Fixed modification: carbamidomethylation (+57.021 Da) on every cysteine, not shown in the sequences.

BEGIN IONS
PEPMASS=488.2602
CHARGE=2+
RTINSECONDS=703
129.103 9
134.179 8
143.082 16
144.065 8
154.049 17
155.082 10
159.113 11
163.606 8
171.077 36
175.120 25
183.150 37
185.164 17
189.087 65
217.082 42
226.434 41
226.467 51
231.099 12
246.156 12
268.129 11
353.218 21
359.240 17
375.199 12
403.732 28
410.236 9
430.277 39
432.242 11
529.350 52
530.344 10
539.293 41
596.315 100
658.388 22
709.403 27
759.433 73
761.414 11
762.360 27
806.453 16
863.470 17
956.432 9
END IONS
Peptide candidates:
1. SETEVALAR (confidence 99%)
PTMs: none
Molecular formula: C40H70N12O16
Error: +2.6 ppm
Explained intensity: 35%
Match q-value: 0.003
Species: Homo sapiens
Measured neutral mass: 974.506 Da
Specificity: one end was not made by the enzyme
Peak annotations:
175.120,y1
246.156,y2
359.240,y3
430.277,y4
529.350,y5
658.388,y6
759.433,y7
217.082,b2
189.087,a2

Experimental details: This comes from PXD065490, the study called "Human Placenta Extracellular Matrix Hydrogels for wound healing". The analysed material came from Homo sapiens. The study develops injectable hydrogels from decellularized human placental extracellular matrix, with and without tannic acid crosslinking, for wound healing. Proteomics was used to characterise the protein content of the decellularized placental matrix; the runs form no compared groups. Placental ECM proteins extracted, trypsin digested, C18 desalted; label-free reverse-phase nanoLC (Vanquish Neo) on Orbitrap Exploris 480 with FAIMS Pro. Conditions of this sample: material: decellularized placental extracellular matrix. Digestion enzyme: trypsin. Spectra from Orbitrap Exploris 480.